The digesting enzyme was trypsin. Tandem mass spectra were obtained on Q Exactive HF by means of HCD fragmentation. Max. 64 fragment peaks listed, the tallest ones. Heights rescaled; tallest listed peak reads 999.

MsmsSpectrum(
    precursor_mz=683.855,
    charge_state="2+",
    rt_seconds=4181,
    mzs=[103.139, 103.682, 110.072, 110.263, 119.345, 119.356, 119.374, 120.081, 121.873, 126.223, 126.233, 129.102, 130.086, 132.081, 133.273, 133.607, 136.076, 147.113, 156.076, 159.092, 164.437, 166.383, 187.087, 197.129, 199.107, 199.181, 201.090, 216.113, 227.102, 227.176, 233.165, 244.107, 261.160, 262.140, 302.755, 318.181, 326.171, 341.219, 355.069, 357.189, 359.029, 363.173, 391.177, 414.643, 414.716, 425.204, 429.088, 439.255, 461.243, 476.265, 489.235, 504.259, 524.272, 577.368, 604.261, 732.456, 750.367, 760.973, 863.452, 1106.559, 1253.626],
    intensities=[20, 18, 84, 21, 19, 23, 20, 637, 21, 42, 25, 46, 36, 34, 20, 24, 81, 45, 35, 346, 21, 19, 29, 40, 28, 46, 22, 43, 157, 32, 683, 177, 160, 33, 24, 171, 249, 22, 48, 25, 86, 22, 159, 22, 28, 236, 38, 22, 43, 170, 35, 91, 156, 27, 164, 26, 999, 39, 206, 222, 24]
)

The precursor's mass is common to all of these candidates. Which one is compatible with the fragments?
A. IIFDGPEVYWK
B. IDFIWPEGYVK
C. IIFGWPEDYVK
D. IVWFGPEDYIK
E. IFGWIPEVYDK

Pick E, IFGWIPEVYDK. Matches (b and y ions) = 3 for A, 2 for B, 5 for C, 2 for D and 11 for E.

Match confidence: 99%
Explained peaks: imm(F) (120.08) | y(1)-H2O (129.10) | y(1)-NH3 (130.09) | imm(Y) (136.08) | y(1) (147.11) | imm(W) (159.09) | int PE-CO (199.11) | int GW-CO (216.11) | int PE (227.10) | a(2) (233.17) | int GW (244.11) | b(2) (261.16) | y(2) (262.14) | b(3) (318.18) | int PEV (326.17) | int FGW (391.18) | y(3) (425.20) | int IPEV (439.26) | a(4) (476.27) | int PEVY (489.24) | b(4) (504.26) | y(4) (524.27) | int PEVYD (604.26) | y(6) (750.37) | y(7) (863.45) | y(9) (1106.56) | y(10) (1253.63)